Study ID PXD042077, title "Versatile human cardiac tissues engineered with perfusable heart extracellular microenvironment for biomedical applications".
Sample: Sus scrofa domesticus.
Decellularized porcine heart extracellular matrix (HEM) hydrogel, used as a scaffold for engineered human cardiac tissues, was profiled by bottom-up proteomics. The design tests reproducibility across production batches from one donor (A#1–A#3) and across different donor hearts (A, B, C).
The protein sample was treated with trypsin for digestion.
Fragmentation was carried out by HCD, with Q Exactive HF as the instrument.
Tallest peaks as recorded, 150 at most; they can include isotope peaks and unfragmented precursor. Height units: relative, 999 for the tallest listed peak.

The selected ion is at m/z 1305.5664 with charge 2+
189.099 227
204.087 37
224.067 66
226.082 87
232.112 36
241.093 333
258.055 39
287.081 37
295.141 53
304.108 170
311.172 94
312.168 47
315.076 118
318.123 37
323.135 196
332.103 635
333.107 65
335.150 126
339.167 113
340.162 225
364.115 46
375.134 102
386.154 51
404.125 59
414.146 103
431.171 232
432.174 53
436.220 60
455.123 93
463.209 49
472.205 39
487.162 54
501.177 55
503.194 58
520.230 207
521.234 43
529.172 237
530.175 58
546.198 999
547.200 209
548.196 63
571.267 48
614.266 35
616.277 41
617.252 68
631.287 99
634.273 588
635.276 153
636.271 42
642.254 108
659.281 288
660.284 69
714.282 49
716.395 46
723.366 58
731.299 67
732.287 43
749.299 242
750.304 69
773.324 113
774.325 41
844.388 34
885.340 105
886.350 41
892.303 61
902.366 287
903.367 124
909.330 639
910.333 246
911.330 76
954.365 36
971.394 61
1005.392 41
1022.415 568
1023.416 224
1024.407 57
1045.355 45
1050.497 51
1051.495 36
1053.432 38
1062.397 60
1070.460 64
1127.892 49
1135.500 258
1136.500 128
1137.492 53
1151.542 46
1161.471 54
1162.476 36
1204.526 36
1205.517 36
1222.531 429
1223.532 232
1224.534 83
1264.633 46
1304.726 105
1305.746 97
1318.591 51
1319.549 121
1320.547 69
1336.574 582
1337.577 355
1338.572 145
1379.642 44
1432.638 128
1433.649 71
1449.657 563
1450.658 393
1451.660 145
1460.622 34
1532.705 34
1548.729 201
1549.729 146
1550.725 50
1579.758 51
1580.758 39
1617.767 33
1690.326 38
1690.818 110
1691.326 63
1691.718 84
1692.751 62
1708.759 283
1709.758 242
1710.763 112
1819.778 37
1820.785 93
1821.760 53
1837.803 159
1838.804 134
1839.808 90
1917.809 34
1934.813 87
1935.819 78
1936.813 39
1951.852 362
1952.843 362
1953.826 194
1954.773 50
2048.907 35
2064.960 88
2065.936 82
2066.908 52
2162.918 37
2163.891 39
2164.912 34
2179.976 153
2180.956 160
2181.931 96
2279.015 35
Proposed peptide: [+57.0215]-NC[+57.0215]VDINEC[+57.0215]VLNSLLC[+57.0215]DNGQC[+57.0215]R
Reliability: 0.70
Not ruled out: none close
Fragment ions: [(546.198, "b4"), (909.330, "y7"), (332.103, "b2"), (634.273, "y5"), (1336.574, "y11"), (1022.415, "y8"), (1449.657, "y12"), (1222.531, "y10"), (1450.658, "y12 iso1"), (1951.852, "y16"), (1952.843, "y16 iso1"), (1337.577, "y11 iso1"), (659.281, "b5"), (902.366, "b7"), (1708.759, "y14"), (1135.500, "y9"), (910.333, "y7 iso1"), (1709.758, "y14 iso1"), (749.299, "y6"), (529.172, "b4-NH3"), (1223.532, "y10 iso1"), (431.171, "b3"), (1023.416, "y8 iso1"), (547.200, "b4 iso1"), (520.230, "y4"), (1548.729, "y13"), (304.108, "a2"), (1837.803, "y15"), (635.276, "y5 iso1"), (1549.729, "y13 iso1"), (1338.572, "y11 iso2"), (1451.660, "y12 iso2"), (1838.804, "y15 iso1"), (1136.500, "y9 iso1"), (1432.638, "y12-NH3"), (335.150, "y2"), (903.367, "b7 iso1"), (1319.549, "y11-NH3"), (315.076, "b2-NH3"), (773.324, "b6"), (1710.763, "y14 iso2"), (642.254, "b5-NH3"), (885.340, "b7-NH3"), (414.146, "b3-NH3"), (375.134, "internal C[+57.0215]VD"), (631.287, "a5"), (1820.785, "y15-NH3"), (1839.808, "y15 iso2"), (1934.813, "y16-NH3"), (1691.718, "y14-NH3"), (1224.534, "y10 iso2"), (1935.819, "y16-NH3 iso1"), (911.330, "y7 iso2"), (1433.649, "y12-NH3 iso1"), (750.304, "y6 iso1"), (660.284, "b5 iso1"), (1320.547, "y11-NH3 iso1"), (617.252, "y5-NH3"), (333.107, "b2 iso1"), (892.303, "y7-NH3"), (1062.397, "b8"), (404.125, "internal NEC[+57.0215]"), (503.194, "internal NEC[+57.0215]V"), (530.175, "b4-NH3 iso1"), (1161.471, "b9"), (432.174, "b3 iso1"), (1550.725, "y13 iso2"), (463.209, "y3"), (521.234, "y4 iso1"), (886.350, "b7-NH3 iso1"), (774.325, "b6 iso1"), (1005.392, "y8-NH3"), (1936.813, "y16-NH3 iso2"), (472.205, "internal DINE"), (1819.778, "y15-H2O"), (2162.918, "y18-NH3"), (318.123, "y2-NH3"), (1162.476, "b9 iso1"), (1204.526, "y10-H2O"), (2279.015, "y19")]